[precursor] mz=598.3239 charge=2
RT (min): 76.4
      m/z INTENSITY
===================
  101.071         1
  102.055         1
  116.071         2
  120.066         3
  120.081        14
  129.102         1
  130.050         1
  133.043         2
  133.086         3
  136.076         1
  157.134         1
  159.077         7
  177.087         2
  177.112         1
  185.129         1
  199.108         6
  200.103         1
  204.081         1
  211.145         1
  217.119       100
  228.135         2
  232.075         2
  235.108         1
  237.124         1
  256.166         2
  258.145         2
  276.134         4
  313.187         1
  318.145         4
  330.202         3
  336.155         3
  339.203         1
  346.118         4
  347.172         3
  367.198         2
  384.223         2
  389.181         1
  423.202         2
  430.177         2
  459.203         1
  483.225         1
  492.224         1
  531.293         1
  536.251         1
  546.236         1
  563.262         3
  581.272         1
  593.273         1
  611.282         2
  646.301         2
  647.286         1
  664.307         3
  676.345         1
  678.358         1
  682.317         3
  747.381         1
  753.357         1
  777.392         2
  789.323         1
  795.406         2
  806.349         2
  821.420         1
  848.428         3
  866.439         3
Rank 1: TSFFQALAIPT
Est. probability: 99%
Not ruled out: -
Modified residues: none | Calculated mass: 1194.6285 Da | Precursor mass error: +4.0 ppm | Explained intensity: 74% | Cleavages seen: 8 of 10 | Cleavage: one end was not made by the enzyme
What each peak is: y1 = 120.066 | y2 = 217.119 | y3 = 330.202 | b3 = 336.155 | b4 = 483.225 | b5 = 611.282 | b6 = 682.317 | b7 = 795.406 | b8 = 866.439 | y1-18 = 102.055 | y2-18 = 199.108 | b3-18 = 318.145 | b5-18 = 593.273 | b6-18 = 664.307 | b7-18 = 777.392 | b8-18 = 848.428 | internal-AL-28 = 157.134 | internal-AL = 185.129 | internal-QA = 200.103 | internal-IP = 211.145 | internal-SF = 235.108 | internal-ALA = 256.166 | internal-FQ = 276.134 | internal-QAL = 313.187 | internal-FQA = 347.172 | internal-QALA = 384.223 | internal-FFQ = 423.202 | immonium Q = 101.071 | immonium F = 120.081

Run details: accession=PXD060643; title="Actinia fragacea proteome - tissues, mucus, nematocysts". Sample organism: Actinia fragacea. Sample details: extract: SDT buffer protein extract, trypsin digest. Digest: trypsin. Acquisition: HCD on Q Exactive HF.